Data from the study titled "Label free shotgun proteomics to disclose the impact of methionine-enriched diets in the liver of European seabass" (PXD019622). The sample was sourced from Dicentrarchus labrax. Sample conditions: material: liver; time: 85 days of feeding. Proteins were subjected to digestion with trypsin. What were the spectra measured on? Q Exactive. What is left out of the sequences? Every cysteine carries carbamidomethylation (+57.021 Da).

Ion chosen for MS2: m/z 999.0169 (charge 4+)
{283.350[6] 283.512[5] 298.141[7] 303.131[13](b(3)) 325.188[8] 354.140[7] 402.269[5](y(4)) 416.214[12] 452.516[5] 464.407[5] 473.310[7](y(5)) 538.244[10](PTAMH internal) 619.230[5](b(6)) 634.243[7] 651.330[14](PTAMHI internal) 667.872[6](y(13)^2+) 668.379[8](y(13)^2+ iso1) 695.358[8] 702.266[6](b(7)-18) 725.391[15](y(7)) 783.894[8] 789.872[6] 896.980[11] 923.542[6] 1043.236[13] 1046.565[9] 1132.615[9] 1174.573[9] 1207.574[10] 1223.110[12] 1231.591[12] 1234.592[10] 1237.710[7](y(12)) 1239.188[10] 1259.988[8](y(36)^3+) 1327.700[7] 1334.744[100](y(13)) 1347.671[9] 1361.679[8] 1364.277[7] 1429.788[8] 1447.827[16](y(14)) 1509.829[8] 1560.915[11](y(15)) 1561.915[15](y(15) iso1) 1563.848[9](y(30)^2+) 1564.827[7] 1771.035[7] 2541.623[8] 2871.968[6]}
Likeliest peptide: SQSSNDTFPTAMHIAAATEVHHVLLPGLQTLHDALAAK - probable
PTMs: none
Elemental formula: C175H278N50O55S
Theoretical neutral mass: 3992.0214 Da
Mass error: +4.3 ppm
Matched intensity: 49%
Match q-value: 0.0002
Protein: Fumarate hydratase, mitochondrial (fh, A0A8P4K5Y6)
Location: 173-210
Observed mass: 3992.038 Da